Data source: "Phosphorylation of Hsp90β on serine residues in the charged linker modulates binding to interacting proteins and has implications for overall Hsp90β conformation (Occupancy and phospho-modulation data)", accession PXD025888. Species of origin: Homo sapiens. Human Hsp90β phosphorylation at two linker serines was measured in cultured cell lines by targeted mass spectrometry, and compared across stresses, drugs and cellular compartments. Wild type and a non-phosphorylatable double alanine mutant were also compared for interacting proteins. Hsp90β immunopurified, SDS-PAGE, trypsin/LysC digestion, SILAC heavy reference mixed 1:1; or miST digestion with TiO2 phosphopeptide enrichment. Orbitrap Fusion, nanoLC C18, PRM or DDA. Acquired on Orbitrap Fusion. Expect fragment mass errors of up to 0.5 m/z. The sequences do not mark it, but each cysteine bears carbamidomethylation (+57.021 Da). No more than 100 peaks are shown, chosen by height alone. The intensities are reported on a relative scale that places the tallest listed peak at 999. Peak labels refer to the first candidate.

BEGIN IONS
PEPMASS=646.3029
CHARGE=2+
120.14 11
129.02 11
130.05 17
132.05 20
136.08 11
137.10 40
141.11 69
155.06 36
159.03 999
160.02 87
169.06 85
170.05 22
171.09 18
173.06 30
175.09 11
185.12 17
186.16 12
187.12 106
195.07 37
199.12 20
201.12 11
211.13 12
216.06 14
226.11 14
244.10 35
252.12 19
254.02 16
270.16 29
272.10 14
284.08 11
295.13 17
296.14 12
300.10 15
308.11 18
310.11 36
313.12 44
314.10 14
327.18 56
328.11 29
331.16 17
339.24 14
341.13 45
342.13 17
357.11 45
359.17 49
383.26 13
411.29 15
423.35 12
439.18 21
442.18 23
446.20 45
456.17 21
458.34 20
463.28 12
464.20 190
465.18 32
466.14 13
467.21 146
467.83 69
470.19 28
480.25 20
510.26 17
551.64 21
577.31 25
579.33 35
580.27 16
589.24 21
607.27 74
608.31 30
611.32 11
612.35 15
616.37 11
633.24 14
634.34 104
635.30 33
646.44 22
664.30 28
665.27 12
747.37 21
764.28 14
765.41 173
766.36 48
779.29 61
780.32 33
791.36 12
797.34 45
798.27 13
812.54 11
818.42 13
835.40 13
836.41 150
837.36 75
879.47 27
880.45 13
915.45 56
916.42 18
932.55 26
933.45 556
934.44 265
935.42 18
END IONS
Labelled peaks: 270.16: y2 | 327.18: y3 | 464.20: y4 | 577.31: y5 | 634.34: y6 | 765.41: y7 | 836.41: y8 | 933.45: y9 | 467.21: y9^2 | 173.06: b2 | 359.17: b3 | 456.17: b4 | 137.10: y1-H2O | 310.11: y3-NH3 | 446.20: y4-H2O | 747.37: y7-H2O | 915.45: y9-H2O | 341.13: b3-H2O | 159.03: immonium W | 465.18: y4 isotope | 635.30: y6 isotope | 766.36: y7 isotope | 837.36: y8 isotope | 934.44: y9 isotope
Top hit: DGWPAMGIHGDK[+8.0142] 99%
Modifications: a heavy SILAC label on K12
Calculated monoisotopic mass: 1290.5907 Da
Error: +0.5 ppm
Share of listed intensity explained: 63%
Cleavages seen: 9 of 11
Observed mass: 1290.591 Da